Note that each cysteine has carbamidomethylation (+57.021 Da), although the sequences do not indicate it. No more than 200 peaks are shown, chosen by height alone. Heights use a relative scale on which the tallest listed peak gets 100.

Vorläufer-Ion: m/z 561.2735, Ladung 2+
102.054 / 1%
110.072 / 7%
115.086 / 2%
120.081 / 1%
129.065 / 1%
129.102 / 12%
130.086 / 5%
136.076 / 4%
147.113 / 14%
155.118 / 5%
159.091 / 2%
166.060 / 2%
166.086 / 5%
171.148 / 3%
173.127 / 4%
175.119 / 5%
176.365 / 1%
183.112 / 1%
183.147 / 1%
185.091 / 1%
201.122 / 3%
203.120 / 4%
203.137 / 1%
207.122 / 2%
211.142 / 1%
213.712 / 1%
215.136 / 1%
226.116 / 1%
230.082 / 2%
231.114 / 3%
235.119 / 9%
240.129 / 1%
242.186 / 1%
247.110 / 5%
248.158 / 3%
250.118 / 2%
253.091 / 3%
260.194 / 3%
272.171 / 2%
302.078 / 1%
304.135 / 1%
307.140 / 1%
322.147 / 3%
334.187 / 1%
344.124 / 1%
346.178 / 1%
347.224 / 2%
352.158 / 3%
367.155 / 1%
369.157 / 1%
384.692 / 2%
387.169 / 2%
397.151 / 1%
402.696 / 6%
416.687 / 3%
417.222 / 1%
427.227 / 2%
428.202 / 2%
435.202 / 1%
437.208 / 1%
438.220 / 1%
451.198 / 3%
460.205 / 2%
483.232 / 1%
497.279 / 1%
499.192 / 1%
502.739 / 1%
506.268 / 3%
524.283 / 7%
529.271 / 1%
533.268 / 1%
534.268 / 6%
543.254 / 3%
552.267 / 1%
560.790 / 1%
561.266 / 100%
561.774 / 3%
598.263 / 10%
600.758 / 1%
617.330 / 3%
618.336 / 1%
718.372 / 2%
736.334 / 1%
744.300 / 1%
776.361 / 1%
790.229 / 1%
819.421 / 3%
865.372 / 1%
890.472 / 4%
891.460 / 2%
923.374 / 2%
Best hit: VM[Oxidation]VHDPHSLA - 99%
Elemental formula: C48H76N14O15S; Calculated mass: 1120.5335 Da; Error: -1.0 ppm; Backbone bonds with an ion: 7 of 9; Observed mass: 1120.532 Da
Peak assignments: 110.072 (imm H); 183.112 (b2-CH4SO); 203.137 (y2); 247.110 (b2); 304.135 (int(PHS-H2O)); 322.147 (int(PHS)); 346.178 (b3); 352.158 (int(VHD)); 416.687 (b7(2+)); 427.227 (y4); 438.220 (y8(2+)); 451.198 (b8-H2O(2+)); 460.205 (b8(2+)); 483.232 (b4); 499.192 (int(M[Oxidation]VHD)); 502.739 (y9-H2O(2+)); 506.268 (y5-H2O); 524.283 (y5); 529.271 (prec-CH4SO(2+)); 552.267 (prec-H2O(2+)); 561.266 (prec(2+)); 598.263 (b5); 776.361 (y7)

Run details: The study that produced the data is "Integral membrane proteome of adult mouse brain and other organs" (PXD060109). The biological material was derived from Mus musculus. Label-free quantitative proteomics of integral membrane fractions from brain and other organs of adult wild-type mice, used to compare the abundance of calcium transport systems (PMCA, NCX, SERCA) across tissues. There is one run per tissue. Recorded for this sample: genotype: wild type; material: spleen; extract: integral membrane fraction (carbonate-extracted); time: adult. Cleavage enzyme: trypsin.